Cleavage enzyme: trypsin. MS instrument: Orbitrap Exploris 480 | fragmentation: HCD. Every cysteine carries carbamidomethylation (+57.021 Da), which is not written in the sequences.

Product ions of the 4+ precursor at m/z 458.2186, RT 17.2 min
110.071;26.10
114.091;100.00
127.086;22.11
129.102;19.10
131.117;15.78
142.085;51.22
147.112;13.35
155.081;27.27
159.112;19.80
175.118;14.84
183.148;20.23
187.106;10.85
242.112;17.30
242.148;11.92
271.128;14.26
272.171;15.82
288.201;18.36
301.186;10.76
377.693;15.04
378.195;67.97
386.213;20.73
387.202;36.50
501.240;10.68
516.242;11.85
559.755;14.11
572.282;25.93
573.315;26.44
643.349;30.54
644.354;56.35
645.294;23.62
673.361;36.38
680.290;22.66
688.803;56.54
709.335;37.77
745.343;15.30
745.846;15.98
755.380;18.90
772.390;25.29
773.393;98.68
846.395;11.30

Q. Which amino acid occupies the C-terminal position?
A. That is arginine (R).

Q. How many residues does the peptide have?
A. 18 residues.

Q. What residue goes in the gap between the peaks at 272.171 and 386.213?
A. The difference is 114.042, which corresponds to asparagine (N), residue mass 114.043.

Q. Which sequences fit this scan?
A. VSGPLSGNSANHHADNPR - firm

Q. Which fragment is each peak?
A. 175.118 (y1), 272.171 (y2), 386.213 (y3), 501.240 (y4), 572.282 (y5), 709.335 (y6), 846.395 (y7), 516.242 (y9^2), 559.755 (y10^2), 645.294 (y12^2), 688.803 (y13^2), 745.343 (y14^2), 187.106 (b2), 680.290 (y13-NH3^2), 159.112 (a2), 242.112 (int(SGP)), 110.071 (imm. H), 745.846 (y14^2 isotope)

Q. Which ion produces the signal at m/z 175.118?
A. The peak at m/z 175.118 is assigned to y1, which represents the last residue (R), charge 1+.

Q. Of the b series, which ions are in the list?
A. b2.

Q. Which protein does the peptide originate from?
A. Nipped-B-like protein (NIPBL, Q6KC79), residues 223 to 240.